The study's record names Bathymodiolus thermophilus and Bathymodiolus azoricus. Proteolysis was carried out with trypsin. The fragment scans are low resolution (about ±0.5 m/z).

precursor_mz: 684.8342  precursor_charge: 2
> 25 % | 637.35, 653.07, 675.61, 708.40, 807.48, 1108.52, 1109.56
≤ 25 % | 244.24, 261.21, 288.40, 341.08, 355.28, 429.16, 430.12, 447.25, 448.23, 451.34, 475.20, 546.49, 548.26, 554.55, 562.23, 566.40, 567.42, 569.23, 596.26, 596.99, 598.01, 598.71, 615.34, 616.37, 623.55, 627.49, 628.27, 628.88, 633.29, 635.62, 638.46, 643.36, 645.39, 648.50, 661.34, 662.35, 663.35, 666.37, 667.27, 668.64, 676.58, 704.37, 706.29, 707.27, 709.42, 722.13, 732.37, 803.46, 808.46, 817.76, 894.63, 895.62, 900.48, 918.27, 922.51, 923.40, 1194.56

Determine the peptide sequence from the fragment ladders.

Since the precursor at m/z 684.8342 has charge 2+, its neutral mass is 1367.654 Da.

y series, reading in from the C-terminus, initial value water plus a proton (19.018):
y(n) 451.34: +432.32 = a stretch of undetermined residues
y(n) 566.40: +115.06 = D
y(n) 637.35: +70.95 = A
y(n) 708.40: +71.05 = A
y(n) 807.48: +99.08 = V
y(n) 922.51: +115.03 = D
y(n) 1108.52: +186.01 = W
Step from the last y ion to MH+: 260.14 = a gap, perhaps E + M, or F + L/I, or L/I + M(+15.99), or P + Y

b series from the N-terminal end, starting value H+ (1.007):
b2 261.21: +260.20 = a gap, perhaps E + M, or F + L/I, or L/I + M(+15.99), or P + Y
b3 447.25: +186.04 = W
b4 562.23: +114.98 = D
b5 661.34: +99.11 = V
b6 732.37: +71.03 = A
b7 803.46: +71.09 = A
b(n) 1194.56: +391.10 = a stretch of undetermined residues
Beyond the last b ion, up to the whole peptide (MH+, less water): 156.09 = R

Across the two ladders, b 1194.56 to the complement of y 451.34: 276.23 = a gap, perhaps E + F, or E + M(+15.99), or L/I + Y

Sequence with mass gaps: <gap 260.20>WDVAAD<gap 276.23>R.

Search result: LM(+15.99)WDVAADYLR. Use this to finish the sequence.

- LM(+15.99): calculated 260.119, observed 260.20
- YL: calculated 276.147, observed 276.23
Peptide mass: 1367.654 Da (calculated).

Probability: 0.99
Explained peaks: y9 at 1108.52, y6 at 708.40, y9 M+1 at 1109.56, y5 at 637.35, y7 at 807.48, b5 at 661.34, y8 at 922.51, b2 at 261.21, b3-H2O at 429.16, b4 at 562.23, y6 M+1 at 709.42, y4 at 566.40, y7 M+1 at 808.46, y3 at 451.34, b7 at 803.46, b6 at 732.37, y8 M+1 at 923.40, b5 M+1 at 662.35, y10 2+ at 628.27, y5 M+1 at 638.46, y4 M+1 at 567.42, b3-H2O M+1 at 430.12, b3 at 447.25, a6 at 704.37, y4-H2O at 548.26, b5-H2O at 643.36, b10 at 1194.56, b8-H2O at 900.48